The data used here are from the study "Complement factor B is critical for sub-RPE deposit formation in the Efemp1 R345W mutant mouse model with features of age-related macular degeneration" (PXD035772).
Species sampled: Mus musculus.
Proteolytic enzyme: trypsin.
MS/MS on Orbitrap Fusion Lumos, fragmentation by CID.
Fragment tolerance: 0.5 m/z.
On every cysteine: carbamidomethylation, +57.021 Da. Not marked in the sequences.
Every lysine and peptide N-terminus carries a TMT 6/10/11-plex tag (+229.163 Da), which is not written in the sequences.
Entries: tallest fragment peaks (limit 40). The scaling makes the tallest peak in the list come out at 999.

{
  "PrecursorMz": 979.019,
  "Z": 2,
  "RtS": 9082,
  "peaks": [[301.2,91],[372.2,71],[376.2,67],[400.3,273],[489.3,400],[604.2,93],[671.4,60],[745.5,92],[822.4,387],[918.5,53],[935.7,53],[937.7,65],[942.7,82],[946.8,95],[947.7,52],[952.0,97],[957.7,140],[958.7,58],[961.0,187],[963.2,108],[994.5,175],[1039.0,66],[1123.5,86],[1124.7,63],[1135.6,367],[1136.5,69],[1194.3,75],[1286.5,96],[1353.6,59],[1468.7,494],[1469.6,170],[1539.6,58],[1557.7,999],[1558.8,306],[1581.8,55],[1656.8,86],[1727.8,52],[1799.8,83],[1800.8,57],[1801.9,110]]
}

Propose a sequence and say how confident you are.
AVPSSYEGDAFDLK
Estimated confidence: 99%

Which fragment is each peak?
  301.2 b1
  372.2 a2
  376.2 y1
  400.3 b2
  489.3 y2
  604.2 y3
  671.4 b5
  822.4 y5
  994.5 y7
  1123.5 y8
  1124.7 y8+i
  1135.6 b9
  1136.5 b9+i
  1286.5 y9
  1353.6 b11
  1468.7 b12
  1469.6 b12+i
  1539.6 y12-H2O
  1557.7 y12
  1558.8 y12+i
  1581.8 b13
  1656.8 y13